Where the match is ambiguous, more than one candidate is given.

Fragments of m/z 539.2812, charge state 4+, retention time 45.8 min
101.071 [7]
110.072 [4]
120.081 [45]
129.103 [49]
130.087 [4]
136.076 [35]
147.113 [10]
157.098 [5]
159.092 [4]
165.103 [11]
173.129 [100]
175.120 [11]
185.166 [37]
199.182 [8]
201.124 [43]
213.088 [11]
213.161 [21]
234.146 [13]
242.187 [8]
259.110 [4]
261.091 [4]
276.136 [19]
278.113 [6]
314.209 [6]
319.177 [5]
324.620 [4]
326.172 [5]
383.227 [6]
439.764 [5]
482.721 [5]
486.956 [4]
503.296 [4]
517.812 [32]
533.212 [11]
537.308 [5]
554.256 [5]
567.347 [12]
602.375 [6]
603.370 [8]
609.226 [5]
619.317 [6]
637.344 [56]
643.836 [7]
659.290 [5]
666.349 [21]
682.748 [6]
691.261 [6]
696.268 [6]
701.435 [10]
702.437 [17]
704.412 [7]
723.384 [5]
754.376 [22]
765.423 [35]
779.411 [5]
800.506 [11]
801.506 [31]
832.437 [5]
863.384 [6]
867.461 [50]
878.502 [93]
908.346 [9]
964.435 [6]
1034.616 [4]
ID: FGM[Oxidation]QESPDLVGVLKPHIDR, probability 99%
Modifications: oxidation on M3
Theoretical neutral mass: 2153.0939 Da
Share of listed intensity explained: 21%
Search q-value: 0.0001
Fragment matches:
101.071 [7] "imm. Q"
110.072 [4] "imm. H"
120.081 [45] "imm. F"
129.103 [49] "unknown"
130.087 [4] "unknown"
136.076 [35] "unknown"
147.113 [10] "unknown"
157.098 [5] "unknown"
159.092 [4] "unknown"
165.103 [11] "unknown"
173.129 [100] "unknown"
175.120 [11] "y1"
185.166 [37] "unknown"
199.182 [8] "unknown"
201.124 [43] "unknown"
213.088 [11] "unknown"
213.161 [21] "unknown"
234.146 [13] "unknown"
242.187 [8] "unknown"
259.110 [4] "unknown"
261.091 [4] "unknown"
276.136 [19] "unknown"
278.113 [6] "unknown"
314.209 [6] "unknown"
319.177 [5] "y5(2+)"
324.620 [4] "unknown"
326.172 [5] "internal-PDL"
383.227 [6] "y6(2+)"
439.764 [5] "y7(2+)"
482.721 [5] "unknown"
486.956 [4] "y13(3+)"
503.296 [4] "unknown"
517.812 [32] "y9(2+)"
533.212 [11] "unknown"
537.308 [5] "unknown"
554.256 [5] "unknown"
567.347 [12] "y10(2+)"
602.375 [6] "unknown"
603.370 [8] "unknown"
609.226 [5] "b5"
619.317 [6] "unknown"
637.344 [56] "y5"
643.836 [7] "unknown"
659.290 [5] "unknown"
666.349 [21] "unknown"
682.748 [6] "unknown"
691.261 [6] "unknown"
696.268 [6] "b6"
701.435 [10] "unknown"
702.437 [17] "unknown"
704.412 [7] "unknown"
723.384 [5] "unknown"
754.376 [22] "unknown"
765.423 [35] "unknown"
779.411 [5] "unknown"
800.506 [11] "unknown"
801.506 [31] "unknown"
832.437 [5] "unknown"
863.384 [6] "unknown"
867.461 [50] "unknown"
878.502 [93] "unknown"
908.346 [9] "b8"
964.435 [6] "unknown"
1034.616 [4] "y9"
Probable second peptide in the scan: TVLVENYLK, 2+, precursor 539.81. Ions: y1 147.113, b2 201.124, b3 314.209, y4 537.308, y5 666.349, y6 765.423, y7 878.502

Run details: Sample species: Saccharomyces cerevisiae. Sample details: material: mitochondria; method: Orbitrap Exploris 480, DDA positive mode. The digesting enzyme was trypsin.